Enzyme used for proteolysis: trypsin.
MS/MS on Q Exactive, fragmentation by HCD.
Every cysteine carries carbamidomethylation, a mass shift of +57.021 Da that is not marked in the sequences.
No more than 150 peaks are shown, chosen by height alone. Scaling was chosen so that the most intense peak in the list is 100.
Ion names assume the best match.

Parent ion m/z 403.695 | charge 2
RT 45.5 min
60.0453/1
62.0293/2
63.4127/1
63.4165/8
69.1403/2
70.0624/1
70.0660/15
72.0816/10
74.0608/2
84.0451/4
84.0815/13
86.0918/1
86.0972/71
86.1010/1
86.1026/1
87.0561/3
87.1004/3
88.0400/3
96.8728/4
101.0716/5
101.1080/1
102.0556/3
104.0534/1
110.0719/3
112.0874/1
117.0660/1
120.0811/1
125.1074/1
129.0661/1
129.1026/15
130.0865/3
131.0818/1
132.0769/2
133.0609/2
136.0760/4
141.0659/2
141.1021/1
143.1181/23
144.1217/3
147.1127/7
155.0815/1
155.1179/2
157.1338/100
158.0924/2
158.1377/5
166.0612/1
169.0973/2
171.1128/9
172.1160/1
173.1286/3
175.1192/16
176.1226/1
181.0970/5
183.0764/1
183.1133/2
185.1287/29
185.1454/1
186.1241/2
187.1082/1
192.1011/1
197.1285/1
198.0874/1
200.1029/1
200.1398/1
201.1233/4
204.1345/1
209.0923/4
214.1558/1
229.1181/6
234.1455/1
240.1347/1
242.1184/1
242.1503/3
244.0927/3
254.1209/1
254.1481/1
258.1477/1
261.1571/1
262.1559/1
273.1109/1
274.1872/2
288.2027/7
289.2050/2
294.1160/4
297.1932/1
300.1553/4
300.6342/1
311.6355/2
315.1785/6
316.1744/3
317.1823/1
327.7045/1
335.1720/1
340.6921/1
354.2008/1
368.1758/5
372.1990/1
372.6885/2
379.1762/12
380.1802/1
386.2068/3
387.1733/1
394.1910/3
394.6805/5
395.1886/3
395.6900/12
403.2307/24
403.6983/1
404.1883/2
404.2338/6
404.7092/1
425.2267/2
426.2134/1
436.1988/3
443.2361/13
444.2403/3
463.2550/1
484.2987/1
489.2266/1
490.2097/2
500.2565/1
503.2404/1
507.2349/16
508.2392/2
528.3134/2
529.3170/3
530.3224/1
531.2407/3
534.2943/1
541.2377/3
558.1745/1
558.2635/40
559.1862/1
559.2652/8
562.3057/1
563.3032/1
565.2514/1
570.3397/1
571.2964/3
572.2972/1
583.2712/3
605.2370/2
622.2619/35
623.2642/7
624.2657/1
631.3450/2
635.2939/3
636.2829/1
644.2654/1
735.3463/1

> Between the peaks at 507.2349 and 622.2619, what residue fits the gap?
A gap of 115.0270 fits aspartate (D), residue mass 115.0269.

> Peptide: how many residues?
Residues: 7.

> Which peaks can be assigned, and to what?
imm Q-17	84.05
imm L/I	86.10
imm D	88.04
imm Q	101.07
imm M	104.05
imm R-17	112.09
a2	157.13
y1-17	158.09
a2 M+1	158.14
y1	175.12
y1 M+1	176.12
b2	185.13
int(LD-28)	201.12
int(LD)	229.12
int(DQ)	244.09
y4^2	254.12
b3	300.16
y5^2	311.64
y3-64	315.18
y6^2	368.18
y3	379.18
y3 M+1	380.18
precursor^2	403.70
y4-64	443.24
y4-64 M+1	444.24
y4-18	489.23
y4-17	490.21
y4	507.23
y4 M+1	508.24
y5-64	558.26
y5-64 M+1	559.27
y5-17	605.24
y5	622.26
y5 M+1	623.26
y5 M+2	624.27
y6	735.35

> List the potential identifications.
{"ALDQGM(ox)R": 0.98}

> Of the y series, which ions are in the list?
y1, y3, y4, y5 and y6.

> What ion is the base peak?
m/z 157.1338: a2, the first 2 residues (AL), charge 1+, minus CO.

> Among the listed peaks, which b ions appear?
b2 and b3.